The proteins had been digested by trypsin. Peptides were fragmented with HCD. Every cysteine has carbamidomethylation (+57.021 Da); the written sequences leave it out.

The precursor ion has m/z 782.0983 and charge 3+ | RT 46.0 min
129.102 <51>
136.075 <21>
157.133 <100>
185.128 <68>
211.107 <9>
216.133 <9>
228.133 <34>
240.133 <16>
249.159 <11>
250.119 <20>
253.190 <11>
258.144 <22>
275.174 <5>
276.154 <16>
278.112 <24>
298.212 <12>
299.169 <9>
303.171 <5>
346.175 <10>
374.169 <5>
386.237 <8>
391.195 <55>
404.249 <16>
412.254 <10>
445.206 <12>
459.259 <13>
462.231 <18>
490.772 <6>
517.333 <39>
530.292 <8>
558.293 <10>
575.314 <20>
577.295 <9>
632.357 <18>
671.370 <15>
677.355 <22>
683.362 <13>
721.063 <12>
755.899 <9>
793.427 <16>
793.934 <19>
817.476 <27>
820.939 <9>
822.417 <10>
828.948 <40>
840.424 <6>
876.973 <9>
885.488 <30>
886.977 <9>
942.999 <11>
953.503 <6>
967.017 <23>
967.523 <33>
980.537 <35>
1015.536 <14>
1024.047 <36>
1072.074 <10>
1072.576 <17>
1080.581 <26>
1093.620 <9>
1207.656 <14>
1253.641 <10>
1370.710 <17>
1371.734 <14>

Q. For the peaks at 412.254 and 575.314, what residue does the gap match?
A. A gap of 163.060 fits tyrosine (Y), residue mass 163.063.

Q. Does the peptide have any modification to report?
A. No, none to report.

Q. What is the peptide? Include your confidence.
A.
* AILNYIASKYNLYGKDIKEK (99%)

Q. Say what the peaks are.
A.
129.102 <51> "y1-H2O"
136.075 <21> "Y immonium"
157.133 <100> "a2"
185.128 <68> "b2"
211.107 <9> "?"
216.133 <9> "int SK"
228.133 <34> "int LN"
240.133 <16> "?"
249.159 <11> "?"
250.119 <20> "int NY-CO"
253.190 <11> "?"
258.144 <22> "y2-H2O"
275.174 <5> "?"
276.154 <16> "y2"
278.112 <24> "int NY"
298.212 <12> "b3"
299.169 <9> "?"
303.171 <5> "?"
346.175 <10> "?"
374.169 <5> "?"
386.237 <8> "y3-H2O"
391.195 <55> "int LNY"
404.249 <16> "y3"
412.254 <10> "b4"
445.206 <12> "?"
459.259 <13> "?"
462.231 <18> "int NYIA"
490.772 <6> "y8++"
517.333 <39> "y4"
530.292 <8> "?"
558.293 <10> "b5-NH3"
575.314 <20> "b5"
577.295 <9> "?"
632.357 <18> "y5"
671.370 <15> "b6-NH3"
677.355 <22> "y11-NH3++"
683.362 <13> "?"
721.063 <12> "?"
755.899 <9> "b13-NH3++"
793.427 <16> "y13++"
793.934 <19> "y13++ 13C"
817.476 <27> "y7"
820.939 <9> "?"
822.417 <10> "?"
828.948 <40> "y14++"
840.424 <6> "?"
876.973 <9> "y15-NH3++"
885.488 <30> "y15++"
886.977 <9> "?"
942.999 <11> "?"
953.503 <6> "?"
967.017 <23> "y16++"
967.523 <33> "y16++ 13C"
980.537 <35> "y8"
1015.536 <14> "y17-NH3++"
1024.047 <36> "y17++"
1072.074 <10> "y18-NH3++"
1072.576 <17> "y18-NH3++ 13C"
1080.581 <26> "y18++"
1093.620 <9> "y9"
1207.656 <14> "y10"
1253.641 <10> "?"
1370.710 <17> "y11"
1371.734 <14> "?"

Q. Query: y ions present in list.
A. y2, y3, y4, y5, y7, y8, y9, y10, y11, y13, y14, y15, y16, y17 and y18.

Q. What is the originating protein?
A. Glutathione S-transferase A2 (GSTA2, P09210), residues 70 to 89.